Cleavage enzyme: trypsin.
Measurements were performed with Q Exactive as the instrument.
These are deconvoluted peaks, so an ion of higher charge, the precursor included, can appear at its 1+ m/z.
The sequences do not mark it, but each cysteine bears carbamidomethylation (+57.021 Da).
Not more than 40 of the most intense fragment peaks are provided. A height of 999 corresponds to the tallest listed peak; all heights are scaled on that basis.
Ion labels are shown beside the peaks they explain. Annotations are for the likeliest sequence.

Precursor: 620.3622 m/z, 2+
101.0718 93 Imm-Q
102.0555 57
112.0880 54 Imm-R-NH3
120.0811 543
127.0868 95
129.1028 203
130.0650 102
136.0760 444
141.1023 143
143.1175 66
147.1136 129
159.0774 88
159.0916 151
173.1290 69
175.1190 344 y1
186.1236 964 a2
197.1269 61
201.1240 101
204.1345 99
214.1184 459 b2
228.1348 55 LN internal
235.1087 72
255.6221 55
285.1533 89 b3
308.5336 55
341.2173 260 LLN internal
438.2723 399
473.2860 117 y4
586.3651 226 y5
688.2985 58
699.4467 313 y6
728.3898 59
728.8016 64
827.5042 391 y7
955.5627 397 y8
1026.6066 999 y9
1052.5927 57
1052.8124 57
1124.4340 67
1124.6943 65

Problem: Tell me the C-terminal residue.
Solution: R, arginine.

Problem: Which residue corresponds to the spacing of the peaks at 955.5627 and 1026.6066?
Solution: That is a gap of 71.0439, so it matches alanine (A) (residue mass 71.0371).

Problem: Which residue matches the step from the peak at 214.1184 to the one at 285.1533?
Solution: That is a gap of 71.0349, so it matches alanine (A) (residue mass 71.0371).

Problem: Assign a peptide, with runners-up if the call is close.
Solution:
#1 NVAQQLLNALR (prob. 99%)

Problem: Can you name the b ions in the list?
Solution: b2 and b3.

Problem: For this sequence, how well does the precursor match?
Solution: The mass error is +0.3 ppm, as the calculated m/z is 620.3620.

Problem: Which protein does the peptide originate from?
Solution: Dynein assembly factor 3, axonemal (Tb11.47.0028, Q387D1), residues 200 to 210.

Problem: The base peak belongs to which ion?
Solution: m/z 1026.6066 = y9; the last 9 residues (AQQLLNALR), charge 1+.